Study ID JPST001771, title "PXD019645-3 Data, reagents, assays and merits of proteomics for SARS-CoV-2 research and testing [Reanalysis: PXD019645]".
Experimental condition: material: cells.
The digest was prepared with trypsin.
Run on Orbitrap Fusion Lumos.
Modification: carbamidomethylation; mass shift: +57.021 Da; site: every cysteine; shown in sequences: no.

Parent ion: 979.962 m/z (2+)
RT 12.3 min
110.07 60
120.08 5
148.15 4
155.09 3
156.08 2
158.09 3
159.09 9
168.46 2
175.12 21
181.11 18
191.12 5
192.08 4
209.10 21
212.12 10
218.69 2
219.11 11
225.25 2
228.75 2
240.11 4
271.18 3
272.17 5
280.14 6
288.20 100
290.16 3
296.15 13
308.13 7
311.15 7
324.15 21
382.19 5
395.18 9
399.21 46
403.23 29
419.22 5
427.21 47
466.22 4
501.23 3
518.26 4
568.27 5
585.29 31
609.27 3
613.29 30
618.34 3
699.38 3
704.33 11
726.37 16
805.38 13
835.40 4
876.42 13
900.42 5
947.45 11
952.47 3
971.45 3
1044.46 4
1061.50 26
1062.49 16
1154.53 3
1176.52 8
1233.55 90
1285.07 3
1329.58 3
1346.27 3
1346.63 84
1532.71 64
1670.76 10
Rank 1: FAAHWLGDNAATWDDLR (0.99)
Modifications: none; Elemental formula: C89H123N25O26; Monoisotopic mass: 1957.9071 Da; Explained intensity: 87%; Bond coverage: 14 of 16; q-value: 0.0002; Measured neutral mass: 1957.909 Da
Ions assigned:
y1: 175.12
y2: 288.20
y3: 403.23
y4: 518.26
y5: 704.33
y6: 805.38
y7: 876.42
y8: 947.45
y9: 1061.50
y10: 1176.52
y11: 1233.55
y12: 1346.63
y13: 1532.71
b2: 219.11
b4: 427.21
b5: 613.29
b6: 726.37
b11: 1154.53
y1-NH3: 158.09
y2-NH3: 271.18
y4-NH3: 501.23
y9-NH3: 1044.46
a2: 191.12
a4: 399.21
a5: 585.29
parent-NH3^2+: 971.45
int(AH-CO): 181.11
int(AH): 209.10
int(AAH): 280.14
int(HW-CO): 296.15
int(HW): 324.15
int(AHW): 395.18
int(AAHW): 466.22
immonium H: 110.07
immonium F: 120.08
immonium W: 159.09